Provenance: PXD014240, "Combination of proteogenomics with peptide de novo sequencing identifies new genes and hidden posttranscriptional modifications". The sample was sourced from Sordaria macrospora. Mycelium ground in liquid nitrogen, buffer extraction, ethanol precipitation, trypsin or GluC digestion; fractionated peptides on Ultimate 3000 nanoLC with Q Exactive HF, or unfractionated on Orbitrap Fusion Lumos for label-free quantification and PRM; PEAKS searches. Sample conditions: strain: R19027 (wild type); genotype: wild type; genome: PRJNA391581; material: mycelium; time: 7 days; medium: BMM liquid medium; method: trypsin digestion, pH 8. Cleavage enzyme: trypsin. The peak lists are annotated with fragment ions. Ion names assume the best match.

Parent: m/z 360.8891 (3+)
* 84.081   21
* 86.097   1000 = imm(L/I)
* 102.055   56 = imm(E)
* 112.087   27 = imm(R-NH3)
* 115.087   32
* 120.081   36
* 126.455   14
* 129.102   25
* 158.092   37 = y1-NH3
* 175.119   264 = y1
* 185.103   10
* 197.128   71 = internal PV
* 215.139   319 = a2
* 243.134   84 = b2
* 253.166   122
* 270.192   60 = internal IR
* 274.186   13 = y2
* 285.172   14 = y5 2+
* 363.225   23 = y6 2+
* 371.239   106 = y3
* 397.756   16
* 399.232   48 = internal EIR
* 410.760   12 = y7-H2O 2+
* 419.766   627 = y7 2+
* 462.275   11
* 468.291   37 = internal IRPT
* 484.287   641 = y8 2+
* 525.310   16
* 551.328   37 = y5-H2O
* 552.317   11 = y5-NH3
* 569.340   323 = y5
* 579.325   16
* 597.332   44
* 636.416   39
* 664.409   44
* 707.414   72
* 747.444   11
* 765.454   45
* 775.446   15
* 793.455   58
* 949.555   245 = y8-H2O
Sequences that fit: {"LEIRPTPVR": "99%"}
Modified residues: none
Molecular formula: C48H85N15O13
Calculated mass: 1079.6451 Da
Precursor mass error: +0.3 ppm
Source protein: Uncharacterized protein (SMACR_01970, A0A8S8ZLX3)
Precursor neutral mass: 1079.645 Da